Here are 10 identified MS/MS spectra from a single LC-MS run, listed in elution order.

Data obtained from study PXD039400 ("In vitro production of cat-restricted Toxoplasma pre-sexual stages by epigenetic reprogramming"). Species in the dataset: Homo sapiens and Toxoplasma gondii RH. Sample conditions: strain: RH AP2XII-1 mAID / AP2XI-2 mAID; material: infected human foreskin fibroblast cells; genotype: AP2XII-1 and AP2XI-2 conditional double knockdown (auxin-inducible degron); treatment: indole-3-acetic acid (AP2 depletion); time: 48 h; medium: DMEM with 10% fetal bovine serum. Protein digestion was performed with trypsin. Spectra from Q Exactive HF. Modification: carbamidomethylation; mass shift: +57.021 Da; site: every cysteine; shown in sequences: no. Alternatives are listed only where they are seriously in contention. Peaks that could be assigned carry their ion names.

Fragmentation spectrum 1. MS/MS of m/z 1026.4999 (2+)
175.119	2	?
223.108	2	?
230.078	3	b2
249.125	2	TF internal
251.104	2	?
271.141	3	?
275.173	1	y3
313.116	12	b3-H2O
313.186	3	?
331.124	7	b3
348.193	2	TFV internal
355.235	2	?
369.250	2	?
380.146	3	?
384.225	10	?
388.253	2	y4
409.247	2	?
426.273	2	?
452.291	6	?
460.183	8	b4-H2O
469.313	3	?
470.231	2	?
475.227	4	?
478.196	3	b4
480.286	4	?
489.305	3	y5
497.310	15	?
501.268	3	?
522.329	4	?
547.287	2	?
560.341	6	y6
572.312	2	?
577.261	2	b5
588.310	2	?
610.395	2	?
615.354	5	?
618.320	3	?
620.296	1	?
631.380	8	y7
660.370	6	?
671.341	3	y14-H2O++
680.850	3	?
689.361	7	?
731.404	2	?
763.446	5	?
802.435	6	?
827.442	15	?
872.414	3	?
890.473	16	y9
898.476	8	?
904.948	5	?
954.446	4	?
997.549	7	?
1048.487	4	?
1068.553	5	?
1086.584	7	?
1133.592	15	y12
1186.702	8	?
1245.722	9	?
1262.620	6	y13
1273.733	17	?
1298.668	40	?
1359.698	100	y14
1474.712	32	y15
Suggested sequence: NDTFVDPEGSVCVAATLGAK via the M+1 peak
Conf.: 99%
Mods: only the fixed ones | Molecular formula: C87H139N23O32S | Calculated monoisotopic mass: 2049.9677 Da | Cleavages seen: 13 of 19 | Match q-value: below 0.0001 | Protein's organism: Toxoplasma gondii

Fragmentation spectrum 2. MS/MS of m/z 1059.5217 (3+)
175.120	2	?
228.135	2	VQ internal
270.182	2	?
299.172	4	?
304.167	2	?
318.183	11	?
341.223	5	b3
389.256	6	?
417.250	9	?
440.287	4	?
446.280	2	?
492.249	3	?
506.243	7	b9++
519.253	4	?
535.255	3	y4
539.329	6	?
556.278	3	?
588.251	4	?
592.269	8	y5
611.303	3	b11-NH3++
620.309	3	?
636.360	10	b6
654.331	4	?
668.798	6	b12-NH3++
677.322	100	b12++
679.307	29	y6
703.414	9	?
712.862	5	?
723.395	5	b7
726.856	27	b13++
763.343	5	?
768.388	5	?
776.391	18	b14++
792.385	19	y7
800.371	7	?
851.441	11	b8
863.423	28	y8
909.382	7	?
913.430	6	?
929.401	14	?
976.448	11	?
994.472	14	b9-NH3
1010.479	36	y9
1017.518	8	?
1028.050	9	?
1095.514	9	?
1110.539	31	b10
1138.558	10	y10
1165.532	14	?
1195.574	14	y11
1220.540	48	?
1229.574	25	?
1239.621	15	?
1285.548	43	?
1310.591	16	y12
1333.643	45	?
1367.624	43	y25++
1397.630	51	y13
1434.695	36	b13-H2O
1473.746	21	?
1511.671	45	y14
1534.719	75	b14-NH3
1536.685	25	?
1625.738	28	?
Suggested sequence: RALTGHSQCVQDVVINSDGQFALSGSWDK via the M+1 peak
Conf.: 95%
Mods: only the fixed ones | Molecular formula: C135H211N41O46S | Calculated monoisotopic mass: 3174.5153 Da | Cleavages seen: 21 of 28 | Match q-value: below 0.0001 | Protein's organism: Toxoplasma gondii

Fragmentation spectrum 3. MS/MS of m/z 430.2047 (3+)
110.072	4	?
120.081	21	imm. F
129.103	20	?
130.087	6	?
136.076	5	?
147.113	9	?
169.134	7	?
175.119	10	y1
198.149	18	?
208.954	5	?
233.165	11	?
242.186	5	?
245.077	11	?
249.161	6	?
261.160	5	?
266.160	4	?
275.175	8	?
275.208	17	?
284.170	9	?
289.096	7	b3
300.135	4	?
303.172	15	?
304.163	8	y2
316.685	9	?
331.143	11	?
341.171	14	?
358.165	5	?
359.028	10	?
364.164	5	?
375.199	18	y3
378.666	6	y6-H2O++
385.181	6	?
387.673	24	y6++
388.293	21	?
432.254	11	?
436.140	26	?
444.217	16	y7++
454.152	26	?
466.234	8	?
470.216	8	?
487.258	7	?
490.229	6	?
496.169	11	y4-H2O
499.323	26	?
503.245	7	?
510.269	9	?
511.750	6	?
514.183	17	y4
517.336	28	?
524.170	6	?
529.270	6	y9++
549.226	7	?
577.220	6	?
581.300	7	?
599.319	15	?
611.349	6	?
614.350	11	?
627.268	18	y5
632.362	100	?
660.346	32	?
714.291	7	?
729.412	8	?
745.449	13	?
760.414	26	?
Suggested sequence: ACGLLFLDAER, carrying an aluminium ion in place of three protons (+23.958 Da) at an undetermined site
Conf.: 90%
Protein's organism: Toxoplasma gondii

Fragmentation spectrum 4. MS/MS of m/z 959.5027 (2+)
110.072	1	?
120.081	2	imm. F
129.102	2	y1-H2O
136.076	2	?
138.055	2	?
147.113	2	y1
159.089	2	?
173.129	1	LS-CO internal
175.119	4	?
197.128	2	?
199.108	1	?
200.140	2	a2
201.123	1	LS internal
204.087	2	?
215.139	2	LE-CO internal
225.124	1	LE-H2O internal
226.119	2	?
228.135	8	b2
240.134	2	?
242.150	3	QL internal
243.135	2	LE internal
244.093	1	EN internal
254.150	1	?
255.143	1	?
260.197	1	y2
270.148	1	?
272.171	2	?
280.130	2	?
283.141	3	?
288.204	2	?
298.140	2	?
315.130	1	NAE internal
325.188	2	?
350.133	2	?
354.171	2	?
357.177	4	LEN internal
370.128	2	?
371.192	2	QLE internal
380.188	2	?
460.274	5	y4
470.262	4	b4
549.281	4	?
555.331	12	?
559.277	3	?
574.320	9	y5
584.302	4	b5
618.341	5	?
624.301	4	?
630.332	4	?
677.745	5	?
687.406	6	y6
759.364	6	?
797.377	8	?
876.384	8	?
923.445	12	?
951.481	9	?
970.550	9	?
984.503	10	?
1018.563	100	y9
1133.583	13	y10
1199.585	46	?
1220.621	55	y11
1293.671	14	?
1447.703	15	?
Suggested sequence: VQLENLSDPSFLNAELK via the M+1 peak
Conf.: 98%
Mods: none | Molecular formula: C85H137N21O29 | Calculated monoisotopic mass: 1915.9891 Da | Cleavages seen: 11 of 16 | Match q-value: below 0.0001 | Protein's organism: Toxoplasma gondii

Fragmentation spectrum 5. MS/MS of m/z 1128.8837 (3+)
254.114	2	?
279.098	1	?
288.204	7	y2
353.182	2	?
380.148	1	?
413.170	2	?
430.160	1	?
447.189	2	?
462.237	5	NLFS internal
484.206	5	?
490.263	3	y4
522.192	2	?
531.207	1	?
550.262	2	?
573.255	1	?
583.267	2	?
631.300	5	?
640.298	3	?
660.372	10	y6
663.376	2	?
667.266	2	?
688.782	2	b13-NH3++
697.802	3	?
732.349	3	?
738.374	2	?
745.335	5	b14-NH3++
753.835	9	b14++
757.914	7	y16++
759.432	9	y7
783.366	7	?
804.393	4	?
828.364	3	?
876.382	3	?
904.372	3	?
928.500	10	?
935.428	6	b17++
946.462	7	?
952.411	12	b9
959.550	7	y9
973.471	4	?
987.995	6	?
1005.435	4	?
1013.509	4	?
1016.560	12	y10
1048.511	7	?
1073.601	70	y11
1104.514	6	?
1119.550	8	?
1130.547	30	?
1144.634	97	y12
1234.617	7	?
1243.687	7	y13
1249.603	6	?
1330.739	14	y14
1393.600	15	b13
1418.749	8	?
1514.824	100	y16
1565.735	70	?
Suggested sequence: DDPTPTHTSPETNLFSEPSSVAGGSLVAVSDLR via the M+1 peak
Conf.: 90%
Mods: none | Molecular formula: C144H227N39O55 | Calculated monoisotopic mass: 3382.6165 Da | Cleavages seen: 14 of 32 | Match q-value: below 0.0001 | Protein's organism: Toxoplasma gondii

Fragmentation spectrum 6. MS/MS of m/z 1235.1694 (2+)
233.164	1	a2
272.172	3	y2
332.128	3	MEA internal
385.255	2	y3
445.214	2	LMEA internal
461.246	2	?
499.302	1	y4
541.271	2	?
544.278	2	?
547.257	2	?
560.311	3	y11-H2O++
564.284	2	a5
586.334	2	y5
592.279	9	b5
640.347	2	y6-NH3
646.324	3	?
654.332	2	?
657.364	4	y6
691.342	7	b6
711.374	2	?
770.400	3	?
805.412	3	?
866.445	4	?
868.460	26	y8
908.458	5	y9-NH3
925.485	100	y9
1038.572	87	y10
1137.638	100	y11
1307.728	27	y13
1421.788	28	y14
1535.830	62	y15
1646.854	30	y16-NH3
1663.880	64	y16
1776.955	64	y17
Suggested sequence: FLMEAVLQNNAVVLGPNASNLPR via the M+2 peak
Conf.: 99%
Mods: none | Molecular formula: C109H179N31O32S | Calculated monoisotopic mass: 2466.3053 Da | Cleavages seen: 15 of 22 | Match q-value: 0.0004 | Protein's organism: Toxoplasma gondii

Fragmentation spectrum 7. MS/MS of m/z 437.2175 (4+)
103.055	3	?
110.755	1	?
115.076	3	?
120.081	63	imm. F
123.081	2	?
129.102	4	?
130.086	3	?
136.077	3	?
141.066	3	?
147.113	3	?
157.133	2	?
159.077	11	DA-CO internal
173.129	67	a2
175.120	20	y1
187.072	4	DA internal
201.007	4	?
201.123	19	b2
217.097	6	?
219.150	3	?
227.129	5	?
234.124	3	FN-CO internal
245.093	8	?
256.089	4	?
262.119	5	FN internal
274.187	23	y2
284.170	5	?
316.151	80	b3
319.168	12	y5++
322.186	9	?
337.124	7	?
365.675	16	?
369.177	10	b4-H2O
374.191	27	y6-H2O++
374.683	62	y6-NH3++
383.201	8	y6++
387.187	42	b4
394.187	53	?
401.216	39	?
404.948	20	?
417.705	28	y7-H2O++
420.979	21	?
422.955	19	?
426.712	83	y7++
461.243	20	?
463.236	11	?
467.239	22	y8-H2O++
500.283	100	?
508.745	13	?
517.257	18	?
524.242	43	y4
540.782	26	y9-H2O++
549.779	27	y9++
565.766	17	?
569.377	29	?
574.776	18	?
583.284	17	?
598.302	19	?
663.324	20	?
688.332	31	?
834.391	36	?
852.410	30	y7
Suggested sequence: SIDAFNFVSQLPEVR with an aluminium ion in place of three protons (+23.958 Da) (unlocalised)
Conf.: 90%
Protein's organism: Toxoplasma gondii

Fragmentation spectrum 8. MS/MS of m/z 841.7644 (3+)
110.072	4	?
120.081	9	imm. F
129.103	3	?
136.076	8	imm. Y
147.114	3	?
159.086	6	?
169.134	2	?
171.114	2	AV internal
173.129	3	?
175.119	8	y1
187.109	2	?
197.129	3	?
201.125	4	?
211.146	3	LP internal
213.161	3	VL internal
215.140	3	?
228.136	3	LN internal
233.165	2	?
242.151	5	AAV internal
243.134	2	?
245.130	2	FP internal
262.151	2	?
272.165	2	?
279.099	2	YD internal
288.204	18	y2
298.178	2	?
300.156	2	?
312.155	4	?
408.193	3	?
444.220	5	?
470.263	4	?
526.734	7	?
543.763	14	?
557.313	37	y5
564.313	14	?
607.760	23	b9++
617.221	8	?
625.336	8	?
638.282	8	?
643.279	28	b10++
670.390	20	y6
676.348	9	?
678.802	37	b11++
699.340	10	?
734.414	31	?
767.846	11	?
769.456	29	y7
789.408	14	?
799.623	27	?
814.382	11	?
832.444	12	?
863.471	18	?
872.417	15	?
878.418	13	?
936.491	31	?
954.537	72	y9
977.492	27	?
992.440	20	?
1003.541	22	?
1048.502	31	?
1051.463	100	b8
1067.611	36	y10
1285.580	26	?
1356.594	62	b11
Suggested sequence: RFPEENYDYAAVLNAVLPGDIR via the M+1 peak
Conf.: 99%
Mods: none | Molecular formula: C114H172N30O35 | Calculated monoisotopic mass: 2521.2601 Da | Cleavages seen: 11 of 21 | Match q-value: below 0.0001 | Protein's organism: Toxoplasma gondii

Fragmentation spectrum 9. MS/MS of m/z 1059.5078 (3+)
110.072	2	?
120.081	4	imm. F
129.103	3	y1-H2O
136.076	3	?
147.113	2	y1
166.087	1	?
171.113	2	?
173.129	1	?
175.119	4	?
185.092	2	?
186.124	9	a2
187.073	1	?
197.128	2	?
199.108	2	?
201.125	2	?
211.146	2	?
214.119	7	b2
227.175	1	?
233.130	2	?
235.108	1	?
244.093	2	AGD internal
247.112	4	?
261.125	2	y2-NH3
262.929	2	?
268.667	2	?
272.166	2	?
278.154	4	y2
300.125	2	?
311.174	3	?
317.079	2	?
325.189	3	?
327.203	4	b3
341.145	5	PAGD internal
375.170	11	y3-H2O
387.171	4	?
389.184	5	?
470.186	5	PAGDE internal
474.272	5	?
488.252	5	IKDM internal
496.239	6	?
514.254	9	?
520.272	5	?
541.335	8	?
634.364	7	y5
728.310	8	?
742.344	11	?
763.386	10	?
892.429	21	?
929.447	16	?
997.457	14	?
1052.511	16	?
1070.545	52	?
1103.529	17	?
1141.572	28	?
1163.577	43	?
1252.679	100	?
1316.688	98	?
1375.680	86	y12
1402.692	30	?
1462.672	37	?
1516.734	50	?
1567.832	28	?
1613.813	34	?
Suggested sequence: NVLGLDDLPAGDEEQFSPDSLAEEIKDMK via the M+1 peak
Conf.: 90%
Mods: none | Molecular formula: C136H215N33O52S | Calculated monoisotopic mass: 3174.4915 Da | Cleavages seen: 6 of 28 | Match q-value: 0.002

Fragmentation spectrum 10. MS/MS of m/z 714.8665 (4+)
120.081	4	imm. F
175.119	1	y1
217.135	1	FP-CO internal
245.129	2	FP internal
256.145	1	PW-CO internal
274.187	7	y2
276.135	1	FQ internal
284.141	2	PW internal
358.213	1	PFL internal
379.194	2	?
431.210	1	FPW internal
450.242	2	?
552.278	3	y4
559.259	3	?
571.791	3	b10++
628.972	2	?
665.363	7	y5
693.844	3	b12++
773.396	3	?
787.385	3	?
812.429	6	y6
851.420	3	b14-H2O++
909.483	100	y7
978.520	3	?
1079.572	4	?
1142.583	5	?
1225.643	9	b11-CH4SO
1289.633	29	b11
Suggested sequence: KPIGEGM(ox)HLYFPWFQVPFLYDVR via the M+1 peak
Conf.: 85%
Mods: oxidation on M7 | Molecular formula: C140H195N31O32S | Calculated monoisotopic mass: 2854.4305 Da | Cleavages seen: 9 of 22 | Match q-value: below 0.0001 | Protein's organism: Toxoplasma gondii